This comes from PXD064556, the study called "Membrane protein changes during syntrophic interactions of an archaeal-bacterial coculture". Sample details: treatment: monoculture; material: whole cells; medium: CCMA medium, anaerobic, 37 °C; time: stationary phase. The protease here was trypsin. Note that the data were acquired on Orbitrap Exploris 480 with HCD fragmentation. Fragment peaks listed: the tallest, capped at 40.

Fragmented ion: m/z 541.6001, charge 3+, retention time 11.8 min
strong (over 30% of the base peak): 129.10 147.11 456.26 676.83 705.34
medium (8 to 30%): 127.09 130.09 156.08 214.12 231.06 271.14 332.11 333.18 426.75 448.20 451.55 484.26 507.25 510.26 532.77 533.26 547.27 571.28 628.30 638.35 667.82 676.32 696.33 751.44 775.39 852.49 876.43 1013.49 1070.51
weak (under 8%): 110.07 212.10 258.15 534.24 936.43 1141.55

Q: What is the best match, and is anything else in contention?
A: GGVGPNAGHTVEVDGEK (confident)

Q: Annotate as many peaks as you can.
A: {"110.07": "imm H", "129.10": "y1-H2O", "130.09": "y1-NH3", "147.11": "y1", "212.10": "internal PN", "214.12": "b3", "258.15": "y2-H2O", "271.14": "b4", "333.18": "y3", "448.20": "y4", "507.25": "y9²⁺", "547.27": "y5", "571.28": "y11²⁺", "628.30": "y12²⁺", "667.82": "y13-H2O²⁺", "676.32": "y6", "676.83": "y13²⁺", "696.33": "y14-H2O²⁺", "705.34": "y14²⁺", "775.39": "y7", "876.43": "y8", "1013.49": "y9", "1070.51": "y10", "1141.55": "y11"}
Probably mixed in: DDTLKYAEK (2+), giving b2 231.06, b3 332.11, y4 510.26, y5 638.35, y6 751.44, y7 852.49, b8 936.43